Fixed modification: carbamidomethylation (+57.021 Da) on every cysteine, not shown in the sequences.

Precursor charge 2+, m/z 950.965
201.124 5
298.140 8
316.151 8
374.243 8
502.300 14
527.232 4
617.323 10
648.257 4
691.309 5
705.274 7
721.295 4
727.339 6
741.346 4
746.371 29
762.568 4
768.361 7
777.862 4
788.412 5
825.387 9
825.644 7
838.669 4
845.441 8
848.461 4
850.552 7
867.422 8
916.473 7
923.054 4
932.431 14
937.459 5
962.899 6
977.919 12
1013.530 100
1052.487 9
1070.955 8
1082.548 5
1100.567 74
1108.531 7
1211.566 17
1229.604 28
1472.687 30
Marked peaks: [(374.243, "y3 +QVK"), (502.300, "y5 +GA"), (617.323, "y6 +D"), (746.371, "y7 +E"), (845.441, "y8 +V"), (916.473, "y9 +A"), (1013.530, "y10 +P"), (1100.567, "y11 +S"), (1229.604, "y12 +E"), (1472.687, "y14 +DQ"), (316.151, "b3 +DLS"), (1082.548, "y11-H2O"), (298.140, "b3-H2O"), (201.124, "a2")]
Proposed sequence: DLSLDQESPAVEDGAQVK
Posterior probability: 0.99
Molecular formula: C79H129N21O33 | Monoisotopic mass: 1899.9062 Da | Source protein: LETM1 domain-containing protein LETM2,mitochondrial (BN1205_082170, V4Z0I9) | Position in protein: 1080-1097 | Taxon: Toxoplasma gondii | Measured neutral mass: 1899.915 Da | Residues whose order the peaks leave open: D1-S3, D5-Q6, G14-A15, Q16-K18

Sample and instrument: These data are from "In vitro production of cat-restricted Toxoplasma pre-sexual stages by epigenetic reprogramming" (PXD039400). The study's record names Homo sapiens and Toxoplasma gondii RH. The digesting enzyme was trypsin. Note that the instrument was Q Exactive HF.